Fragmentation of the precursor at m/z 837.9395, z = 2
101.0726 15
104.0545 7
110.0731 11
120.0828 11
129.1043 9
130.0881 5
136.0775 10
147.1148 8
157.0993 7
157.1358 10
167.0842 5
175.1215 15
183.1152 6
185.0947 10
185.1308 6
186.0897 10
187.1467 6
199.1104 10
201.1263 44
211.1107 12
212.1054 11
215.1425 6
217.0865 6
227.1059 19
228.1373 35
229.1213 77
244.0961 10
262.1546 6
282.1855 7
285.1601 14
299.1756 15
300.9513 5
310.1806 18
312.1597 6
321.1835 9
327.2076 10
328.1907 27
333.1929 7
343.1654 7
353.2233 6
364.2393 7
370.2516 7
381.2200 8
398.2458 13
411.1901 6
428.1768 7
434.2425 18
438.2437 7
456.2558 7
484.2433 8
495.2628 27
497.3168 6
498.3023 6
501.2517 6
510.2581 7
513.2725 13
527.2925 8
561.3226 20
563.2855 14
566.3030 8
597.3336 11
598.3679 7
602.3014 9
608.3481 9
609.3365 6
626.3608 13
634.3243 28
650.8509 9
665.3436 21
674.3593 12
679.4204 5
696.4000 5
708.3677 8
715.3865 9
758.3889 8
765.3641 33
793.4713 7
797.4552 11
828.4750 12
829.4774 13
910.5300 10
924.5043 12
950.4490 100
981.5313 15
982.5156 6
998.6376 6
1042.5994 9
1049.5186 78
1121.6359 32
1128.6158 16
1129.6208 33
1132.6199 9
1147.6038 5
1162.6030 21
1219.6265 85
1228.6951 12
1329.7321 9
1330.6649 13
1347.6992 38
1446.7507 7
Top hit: EVVQGLVNAMAETASR
Reliability: very high
Other candidates: -
Elemental formula: C69H119N21O25S | Theoretical neutral mass: 1673.8407 Da | Mass error: +14.2 ppm | Cleavages seen: 13 of 15 | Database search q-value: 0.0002 | Species: Carnobacterium maltaromaticum | Order not fixed by the main ion series: E1-V2, N8-A9
Labelled peaks: y1+ 175.1215, y2+ 262.1546, y3+ 333.1929, y4+ 434.2425, y5+ 563.2855, y6+ 634.3243, y7+ 765.3641, y9+ 950.4490, y10+ 1049.5186, y11+ 1162.6030, y12+ 1219.6265, y14+ 1446.7507, b2+ 229.1213, b3+ 328.1907, b4+ 456.2558, b5+ 513.2725, b6+ 626.3608, y13-NH3+ 1330.6649, y13-H2O++ 665.3436, b2-H2O+ 211.1107, b3-H2O+ 310.1806, b4-H2O+ 438.2437, b5-H2O+ 495.2628, b6-H2O+ 608.3481, b6-NH3+ 609.3365, a2+ 201.1263, a6+ 598.3679, int. QG 186.0897, int. VQ 228.1373, int. VQG 285.1601, int. QGL 299.1756, int. VVQ 327.2076, int. VQGL 398.2458, Q immonium 101.0726, M immonium 104.0545
Probable co-eluting peptide: ILHTLTNMGPSPEPNLTVLYSSK [z=3] - y1+ 147.1148, y3+ 321.1835, b3+ 364.2393, y4+ 484.2433, y5+ 597.3336, b6+ 679.4204, y6+ 696.4000, b7+ 793.4713, y7+ 797.4552, b8+ 924.5043, b9+ 981.5313, y10+ 1121.6359

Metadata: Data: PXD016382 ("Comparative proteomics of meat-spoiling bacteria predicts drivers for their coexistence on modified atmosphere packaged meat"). Experimental condition: material: bacterial cells; medium: meat simulation medium; time: exponential growth phase. Cleaved with trypsin. MS instrument: Q Exactive HF-X | fragmentation: HCD.